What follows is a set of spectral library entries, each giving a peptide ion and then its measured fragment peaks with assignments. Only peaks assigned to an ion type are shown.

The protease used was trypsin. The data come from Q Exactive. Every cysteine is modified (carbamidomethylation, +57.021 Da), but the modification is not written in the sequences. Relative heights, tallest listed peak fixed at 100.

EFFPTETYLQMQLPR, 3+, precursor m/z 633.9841
101.070	13	Imm-Q
112.088	4	Imm-R-NH3
120.081	100	Imm-F
136.076	66	Imm-Y
158.093	6	y1-NH3
175.119	39	y1
199.108	9	int(PT)
249.124	31	a2
249.161	20	int(YL-CO)
255.145	9	y2-NH3
260.109	4	int(QM)
272.172	15	y2
277.120	4	b2
277.154	4	int(YL)
385.257	3	y3
429.200	4	int(PTET)
513.315	9	y4
644.351	17	y5
772.415	20	y6
885.497	7	y7
Chance of being right: 99%

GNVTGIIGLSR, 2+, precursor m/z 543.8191
112.088	2	Imm-R-NH3
143.118	5	int(GI-CO)
144.077	4	a2
155.046	17	b2-NH3
158.093	5	y1-NH3
159.077	3	int(TG)
171.113	5	int(GI)
172.072	73	b2
173.129	5	int(VT-CO)
175.119	15	y1
186.124	2	int(NV-CO)
201.124	8	int(VT)
214.119	2	int(NV)
240.135	6	int(VTG-H2O)
243.146	4	a3
245.126	11	y2-NH3
254.114	2	b3-NH3
258.145	5	int(VTG)
262.152	6	y2
271.141	7	b3
272.162	6	int(TGI)
284.198	3	int(GII)
341.220	2	int(GIIG)
355.162	8	b4-NH3
372.188	3	b4
375.236	3	y3
415.232	6	y4-NH3
432.258	32	y4
528.314	3	y5-NH3
658.428	12	y6
698.425	4	y7-NH3
715.450	74	y7
816.496	100	y8
915.559	9	y9
Chance of being right: 99%

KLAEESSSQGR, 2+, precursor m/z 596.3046
101.108	3	a1
158.093	2	y1-NH3
175.119	3	y1
185.129	3	int(LA)
224.176	8	b2-H2O
225.160	3	b2-NH3
242.185	3	b2
447.232	2	y4
534.265	4	y5
621.295	14	y6
732.327	3	y7-H2O
750.342	18	y7
879.387	17	y8
950.423	100	y9
1063.501	38	y10
Chance of being right: 99%